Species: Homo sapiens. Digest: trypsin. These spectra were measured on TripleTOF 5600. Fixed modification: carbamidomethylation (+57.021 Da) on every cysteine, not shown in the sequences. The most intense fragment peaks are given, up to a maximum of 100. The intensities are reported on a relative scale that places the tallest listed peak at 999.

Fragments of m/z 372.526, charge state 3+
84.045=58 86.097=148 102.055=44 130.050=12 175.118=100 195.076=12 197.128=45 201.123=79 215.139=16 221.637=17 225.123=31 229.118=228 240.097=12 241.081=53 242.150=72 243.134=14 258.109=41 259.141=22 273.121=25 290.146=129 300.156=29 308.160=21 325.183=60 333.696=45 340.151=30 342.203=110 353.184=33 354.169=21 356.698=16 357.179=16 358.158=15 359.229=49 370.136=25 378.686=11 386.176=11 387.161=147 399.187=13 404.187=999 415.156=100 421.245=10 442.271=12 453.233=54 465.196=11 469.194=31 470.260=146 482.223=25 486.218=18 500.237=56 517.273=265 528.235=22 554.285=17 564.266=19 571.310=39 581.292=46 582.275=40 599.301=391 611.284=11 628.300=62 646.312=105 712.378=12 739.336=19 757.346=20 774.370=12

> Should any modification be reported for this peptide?
No.

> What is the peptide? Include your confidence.
VELQELNDR, probability 99%

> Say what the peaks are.
404.19 (y_3); 599.30 (b_5); 517.27 (y_4); 229.12 (b_2); 86.10 (immonium L/I); 387.16 (y_3-17); 470.26 (b_4); 290.15 (y_2); 342.20 (b_3); 646.31 (y_5); 175.12 (y_1); 201.12 (a_2); 242.15 (LQ internal); 628.30 (y_5-18); 84.05 (immonium E-18); 500.24 (ELQE internal); 453.23 (b_4-17); 581.29 (b_5-18); 102.06 (immonium E); 258.11 (QE internal); 582.28 (b_5-17); 571.31 (a_5); 225.12 (EL-18 internal); 273.12 (y_2-17); 259.14 (y_4^2); 757.35 (y_6-17); 215.14 (EL-28 internal); 243.13 (EL internal); 240.10 (QE-18 internal); 712.38 (b_6); 774.37 (y_6); 378.69 (y_6-18^2); 386.18 (y_3-18)

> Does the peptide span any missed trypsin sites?
No site was missed.